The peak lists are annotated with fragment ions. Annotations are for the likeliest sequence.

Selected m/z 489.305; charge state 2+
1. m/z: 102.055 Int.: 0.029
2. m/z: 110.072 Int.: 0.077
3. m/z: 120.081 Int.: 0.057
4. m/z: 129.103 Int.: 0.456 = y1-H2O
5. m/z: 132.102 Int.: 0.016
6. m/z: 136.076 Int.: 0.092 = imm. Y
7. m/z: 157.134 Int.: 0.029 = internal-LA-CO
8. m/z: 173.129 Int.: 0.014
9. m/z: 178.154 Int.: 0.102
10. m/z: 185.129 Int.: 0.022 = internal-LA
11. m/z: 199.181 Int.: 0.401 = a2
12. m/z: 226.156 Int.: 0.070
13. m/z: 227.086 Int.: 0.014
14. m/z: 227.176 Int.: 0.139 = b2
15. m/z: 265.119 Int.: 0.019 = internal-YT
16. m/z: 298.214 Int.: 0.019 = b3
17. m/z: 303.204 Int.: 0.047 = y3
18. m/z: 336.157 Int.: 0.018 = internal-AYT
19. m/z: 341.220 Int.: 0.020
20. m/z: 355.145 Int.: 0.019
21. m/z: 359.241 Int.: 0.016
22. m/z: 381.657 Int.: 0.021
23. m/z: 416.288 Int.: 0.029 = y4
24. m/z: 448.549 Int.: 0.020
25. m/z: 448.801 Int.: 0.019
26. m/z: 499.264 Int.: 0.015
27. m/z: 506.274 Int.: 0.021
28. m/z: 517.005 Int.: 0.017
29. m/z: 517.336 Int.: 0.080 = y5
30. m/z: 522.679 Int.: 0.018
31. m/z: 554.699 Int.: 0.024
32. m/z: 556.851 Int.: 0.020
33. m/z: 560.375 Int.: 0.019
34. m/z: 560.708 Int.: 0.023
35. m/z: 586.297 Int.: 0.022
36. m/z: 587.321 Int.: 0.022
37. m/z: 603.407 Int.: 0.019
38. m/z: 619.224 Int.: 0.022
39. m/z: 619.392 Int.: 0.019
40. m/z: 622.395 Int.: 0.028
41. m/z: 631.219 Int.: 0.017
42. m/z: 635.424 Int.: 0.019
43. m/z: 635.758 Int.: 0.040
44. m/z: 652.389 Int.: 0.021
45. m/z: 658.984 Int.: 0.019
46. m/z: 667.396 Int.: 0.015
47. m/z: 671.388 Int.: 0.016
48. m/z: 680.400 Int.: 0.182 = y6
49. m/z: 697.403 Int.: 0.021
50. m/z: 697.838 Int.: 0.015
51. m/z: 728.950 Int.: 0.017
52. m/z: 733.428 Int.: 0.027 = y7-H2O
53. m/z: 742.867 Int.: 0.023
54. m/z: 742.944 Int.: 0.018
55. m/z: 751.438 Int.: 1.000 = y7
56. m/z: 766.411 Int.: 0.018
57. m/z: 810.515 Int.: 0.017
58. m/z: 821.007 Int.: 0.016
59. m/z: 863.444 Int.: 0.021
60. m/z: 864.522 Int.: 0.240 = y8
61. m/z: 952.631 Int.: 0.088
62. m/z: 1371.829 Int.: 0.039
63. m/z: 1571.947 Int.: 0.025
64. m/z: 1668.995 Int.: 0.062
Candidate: LLAYTLGVK
Confidence: 99%
Elemental formula: C47H80N10O12
Monoisotopic mass: 976.5957 Da
Matched intensity: 68%
Cleavages seen: 6 of 8
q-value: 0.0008
Precursor neutral mass: 976.595 Da

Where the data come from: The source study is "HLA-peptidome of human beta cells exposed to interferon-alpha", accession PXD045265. Biological source: Homo sapiens. HLA-I immunoprecipitation with W6/32 antibody, peptides eluted in 10% acetic acid, fractionated by RP-HPLC (odd/even pools), analysed on Ultimate 3000 RSLCnano with Fusion Lumos, C18 column, DDA, label-free. Experimental condition: strain: ECN90 beta-cell line; material: pancreatic beta cells; treatment: interferon-alpha; fraction: even HPLC fractions pool. Keep in mind that nobody digested this sample with a protease before measuring it.